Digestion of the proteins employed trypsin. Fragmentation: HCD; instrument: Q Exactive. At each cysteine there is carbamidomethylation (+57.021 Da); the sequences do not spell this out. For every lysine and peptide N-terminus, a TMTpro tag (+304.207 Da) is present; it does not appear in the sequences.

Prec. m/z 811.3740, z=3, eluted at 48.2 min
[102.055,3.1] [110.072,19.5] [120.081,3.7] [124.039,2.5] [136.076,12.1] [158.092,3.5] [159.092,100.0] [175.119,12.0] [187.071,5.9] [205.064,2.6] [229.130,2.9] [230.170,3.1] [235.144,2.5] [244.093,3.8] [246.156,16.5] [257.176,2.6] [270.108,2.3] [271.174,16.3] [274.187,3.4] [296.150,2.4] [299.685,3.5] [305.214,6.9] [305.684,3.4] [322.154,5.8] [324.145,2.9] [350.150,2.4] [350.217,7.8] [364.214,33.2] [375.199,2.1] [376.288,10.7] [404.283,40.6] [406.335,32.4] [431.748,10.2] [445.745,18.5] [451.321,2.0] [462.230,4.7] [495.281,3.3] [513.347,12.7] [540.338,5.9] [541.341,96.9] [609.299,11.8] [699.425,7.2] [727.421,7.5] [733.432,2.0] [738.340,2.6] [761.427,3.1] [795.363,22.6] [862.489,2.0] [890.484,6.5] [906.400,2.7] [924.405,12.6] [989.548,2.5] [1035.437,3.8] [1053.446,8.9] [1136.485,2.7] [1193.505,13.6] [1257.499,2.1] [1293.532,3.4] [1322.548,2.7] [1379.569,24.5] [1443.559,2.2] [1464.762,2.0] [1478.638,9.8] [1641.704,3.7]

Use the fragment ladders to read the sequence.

At charge 3+, a precursor m/z of 811.3740 gives a neutral mass of 2431.100 Da.

Reading from the C-terminal end, the y series starts at water plus a proton (19.018):
y1 175.119: +156.101 = R
y2 246.156: +71.037 = A
y3 375.199: +129.043 = E
y4 462.230: +87.031 = S
y5 609.299: +147.069 = F
y6 738.340: +129.041 = E
y7 795.363: +57.023 = G
y8 924.405: +129.042 = E
y9 1053.446: +129.041 = E
y11 1257.499: +204.053 = a mass that would fit G + M(+15.99)
y? 1443.559: +186.060 = a mass that would fit W, or A + D, or E + G
Interval from the last y ion to the full peptide (MH+): 988.55 = an unassigned stretch

b series, N-terminal residue first, counted from a proton (1.007):
b1 404.283: +403.276 = V with the terminal +304.21
b2 541.341: +137.058 = H
b3 727.421: +186.080 = W
b4 890.484: +163.063 = Y
b5 989.548: +99.064 = V

These singly charged ions give only part of the sequence: VHWYV[186.060][204.053]EEGEFSEAR.

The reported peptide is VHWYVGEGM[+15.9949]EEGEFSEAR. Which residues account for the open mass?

GE weighs 186.064, for the gap of 186.060.
GM[+15.9949] weighs 204.057, for the gap of 204.053.
The peptide's calculated mass is 2431.108 Da.

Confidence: very high
Assignments: 102.055 [imm(E)] | 110.072 [imm(H)] | 120.081 [imm(F)] | 136.076 [imm(Y)] | 158.092 [y1-NH3] | 159.092 [imm(W)] | 175.119 [y1] | 187.071 [int(GE)] | 205.064 [int(GM[+15.9949])] | 229.130 [y2-NH3] | 244.093 [int(GEG)] | 246.156 [y2] | 271.174 [b2^2] | 296.150 [y5-H2O^2] | 305.214 [intact tag] | 322.154 [int(WY-CO)] | 324.145 [int(HW)] | 350.150 [int(WY)] | 364.214 [b3^2] | 375.199 [y3] | 376.288 [a1] | 404.283 [b1] | 445.745 [b4^2] | 462.230 [y4] | 495.281 [b5^2] | 513.347 [a2] | 541.341 [b2] | 609.299 [y5] | 699.425 [a3] | 727.421 [b3] | 738.340 [y6] | 795.363 [y7] | 862.489 [a4] | 890.484 [b4] | 906.400 [y8-H2O] | 924.405 [y8] | 989.548 [b5] | 1035.437 [y9-H2O] | 1053.446 [y9] | 1136.485 [y10-CH4SO] | 1193.505 [y11-CH4SO] | 1257.499 [y11] | 1322.548 [y12-CH4SO] | 1379.569 [y13-CH4SO] | 1443.559 [y13] | 1478.638 [y14-CH4SO] | 1641.704 [y15-CH4SO]